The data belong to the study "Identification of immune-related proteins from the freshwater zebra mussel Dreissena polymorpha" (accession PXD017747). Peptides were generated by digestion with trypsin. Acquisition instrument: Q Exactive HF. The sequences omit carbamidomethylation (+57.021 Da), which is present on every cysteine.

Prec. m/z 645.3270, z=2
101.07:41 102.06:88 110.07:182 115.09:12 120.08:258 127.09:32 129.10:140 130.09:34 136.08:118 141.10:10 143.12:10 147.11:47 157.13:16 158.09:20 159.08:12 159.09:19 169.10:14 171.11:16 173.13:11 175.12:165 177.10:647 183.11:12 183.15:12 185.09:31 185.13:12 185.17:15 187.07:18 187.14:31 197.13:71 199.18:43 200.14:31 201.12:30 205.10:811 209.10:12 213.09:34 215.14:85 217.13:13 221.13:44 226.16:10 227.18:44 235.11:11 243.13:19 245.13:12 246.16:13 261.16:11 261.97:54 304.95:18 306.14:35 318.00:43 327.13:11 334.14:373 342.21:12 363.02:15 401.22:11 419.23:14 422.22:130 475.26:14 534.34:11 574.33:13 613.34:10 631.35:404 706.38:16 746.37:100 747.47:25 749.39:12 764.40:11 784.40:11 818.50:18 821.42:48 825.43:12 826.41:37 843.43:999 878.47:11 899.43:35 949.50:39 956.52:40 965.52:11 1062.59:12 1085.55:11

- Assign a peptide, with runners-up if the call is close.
  GFEIPDGGSALAR
Confidence: 0.99
Also possible: none found

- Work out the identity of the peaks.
  843.43: y9 | 205.10: b2 | 177.10: a2 | 631.35: y7 | 334.14: b3 | 120.08: imm F | 175.12: y1 | 422.22: y9++ | 102.06: imm E | 215.14: int(EI-CO) | 956.52: y10 | 306.14: a3 | 213.09: int(PD) | 185.09: int(PD-CO) | 158.09: y1-NH3 | 243.13: int(EI) | 157.13: int(AL-CO) | 246.16: y2 | 574.33: y6 | 185.13: int(AL) | 825.43: y9-H2O | 159.08: int(SA) | 342.21: y3-NH3 | 1085.55: y11 | 327.13: int(PDGG) | 613.34: y7-H2O

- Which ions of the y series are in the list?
  y1, y2, y6, y7, y9, y10 and y11.

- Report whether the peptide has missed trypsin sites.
  Missed cleavages: none.